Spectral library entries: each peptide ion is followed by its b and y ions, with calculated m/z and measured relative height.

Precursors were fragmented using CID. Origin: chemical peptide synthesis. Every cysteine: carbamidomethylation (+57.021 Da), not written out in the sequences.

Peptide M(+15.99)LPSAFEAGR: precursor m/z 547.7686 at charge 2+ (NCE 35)
232.140 / 1 [y2]
261.127 / 18 [b2]
303.178 / 2 [y3]
417.709 / 24 [y8++]
432.220 / 3 [y4]
516.249 / 9 [b5]
579.289 / 6 [y5]
650.326 / 3 [y6]
663.317 / 2 [b6]
737.358 / 3 [y7]
792.360 / 1 [b7]
834.410 / 100 [y8]

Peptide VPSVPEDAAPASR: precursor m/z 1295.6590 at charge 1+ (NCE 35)
430.241 / 5 [y4]
501.278 / 3 [y5]
572.315 / 82 [y6]
687.342 / 16 [y7]
866.425 / 2 [b9]
913.437 / 13 [y9]
1012.506 / 7 [y10]
1099.538 / 100 [y11]
1121.547 / 1 [b12]
1196.591 / 3 [y12]

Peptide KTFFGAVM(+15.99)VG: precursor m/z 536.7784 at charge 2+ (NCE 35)
175.108 / 17 [y2]
230.150 / 2 [b2]
322.143 / 34 [y3]
376.211 / 3 [b7++]
377.218 / 13 [b3]
421.212 / 24 [y4]
449.728 / 62 [b8++]
492.249 / 3 [y5]
499.262 / 83 [b9++]
524.287 / 24 [b4]
549.270 / 9 [y6]
581.308 / 6 [b5]
652.345 / 34 [b6]
696.339 / 14 [y7]
751.414 / 52 [b7]
843.407 / 5 [y8]
898.449 / 100 [b8]

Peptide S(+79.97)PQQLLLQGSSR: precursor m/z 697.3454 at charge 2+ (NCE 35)
262.151 / 12 [y2]
265.058 / 2 [b2]
349.183 / 12 [y3]
393.117 / 7 [b3]
406.204 / 74 [y4]
501.291 / 5 [y9++]
521.176 / 14 [b4]
534.263 / 49 [y5]
565.320 / 21 [y10++]
613.846 / 15 [y11++]
634.260 / 17 [b5]
647.347 / 100 [y6]
747.344 / 12 [b6]
760.431 / 45 [y7]
860.428 / 7 [b7]
873.515 / 37 [y8]
988.486 / 17 [b8]
1001.574 / 55 [y9]
1045.508 / 4 [b9]
1129.632 / 1 [y10]
1132.540 / 4 [b10]
1219.572 / 2 [b11]

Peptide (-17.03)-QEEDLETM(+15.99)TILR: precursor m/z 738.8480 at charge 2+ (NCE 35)
241.082 / 2 [b2]
288.203 / 27 [y2]
370.124 / 5 [b3]
401.287 / 9 [y3]
440.234 / 4 [y7++]
485.151 / 54 [b4]
496.776 / 7 [y8++]
502.335 / 47 [y4]
554.289 / 4 [y9++]
598.235 / 53 [b5]
618.811 / 7 [y10++]
649.370 / 29 [y5]
683.332 / 8 [y11++]
727.278 / 45 [b6]
750.418 / 100 [y6]
828.326 / 15 [b7]
879.460 / 82 [y7]
975.361 / 11 [b8]
992.544 / 11 [y8]
1076.409 / 9 [b9]
1107.571 / 5 [y9]
1189.493 / 10 [b10]
1302.577 / 24 [b11]